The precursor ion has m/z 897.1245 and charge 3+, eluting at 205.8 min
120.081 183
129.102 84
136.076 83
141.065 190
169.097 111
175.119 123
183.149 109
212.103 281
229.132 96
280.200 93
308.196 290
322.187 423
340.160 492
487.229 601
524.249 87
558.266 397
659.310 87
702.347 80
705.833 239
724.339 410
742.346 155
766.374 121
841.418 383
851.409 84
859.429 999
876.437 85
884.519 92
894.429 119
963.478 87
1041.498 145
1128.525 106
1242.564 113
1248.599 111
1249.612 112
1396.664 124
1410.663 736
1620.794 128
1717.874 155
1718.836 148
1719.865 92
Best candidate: (carb)-PAQFATTVLPPIPANSFQLESDFR
Certainty: 99%
Error: -1.2 ppm
Explained intensity: 76%
Bond coverage: 17 of 23
Protein's organism: Homo sapiens
Fragment assignments:
F immonium 120.081
b1 141.065
internal PA 169.097
y1 175.119
b2 212.103
internal LPP 308.196
y2 322.187
b3 340.160
b4 487.229
y4 524.249
b5 558.266
b6 659.310
y12²⁺ 705.833
b7-H2O 742.346
y6 766.374
b8-H2O 841.418
b8 859.429
y7 894.429
y8 1041.498
y9 1128.525
y10 1242.564
y12 1410.663
y14 1620.794

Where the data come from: In terms of species, the sample is from Homo sapiens. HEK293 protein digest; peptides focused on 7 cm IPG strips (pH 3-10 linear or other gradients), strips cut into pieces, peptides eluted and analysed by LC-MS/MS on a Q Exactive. The sample: run type: fraction series; strain: HEK293; material: cells; dose: 250 µg peptide; fraction: 01. Proteolysis: trypsin. Spectra were acquired by HCD fragmentation.